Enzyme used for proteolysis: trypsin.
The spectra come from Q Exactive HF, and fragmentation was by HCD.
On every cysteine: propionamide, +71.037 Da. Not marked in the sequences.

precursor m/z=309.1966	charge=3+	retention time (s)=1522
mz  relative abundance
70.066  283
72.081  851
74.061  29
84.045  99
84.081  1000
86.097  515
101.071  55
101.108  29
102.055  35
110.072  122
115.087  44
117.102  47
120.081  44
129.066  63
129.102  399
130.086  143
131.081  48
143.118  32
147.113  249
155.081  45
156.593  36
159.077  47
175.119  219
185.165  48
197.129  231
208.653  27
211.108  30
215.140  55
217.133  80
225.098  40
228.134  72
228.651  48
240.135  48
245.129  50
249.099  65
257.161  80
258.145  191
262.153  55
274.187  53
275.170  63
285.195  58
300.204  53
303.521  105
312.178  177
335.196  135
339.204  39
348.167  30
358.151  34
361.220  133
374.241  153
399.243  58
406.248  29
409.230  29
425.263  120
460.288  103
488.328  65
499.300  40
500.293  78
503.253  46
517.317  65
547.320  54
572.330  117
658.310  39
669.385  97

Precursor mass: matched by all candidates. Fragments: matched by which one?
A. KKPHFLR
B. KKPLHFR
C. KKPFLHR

C. Matched b and y ions by option: 6 for A, 6 for B and 9 for C.

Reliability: 0.99
Ion assignments:
* 70.066 = imm. P
* 84.081 = imm. K-NH3
* 86.097 = imm. L/I
* 101.108 = a1
* 110.072 = imm. H
* 120.081 = imm. F
* 129.102 = b2++
* 156.593 = y2++
* 175.119 = y1
* 303.521 = prec-NH3+++
* 312.178 = y2
* 335.196 = y5++
* 399.243 = y6++
* 425.263 = y3
* 572.330 = y4
* 669.385 = y5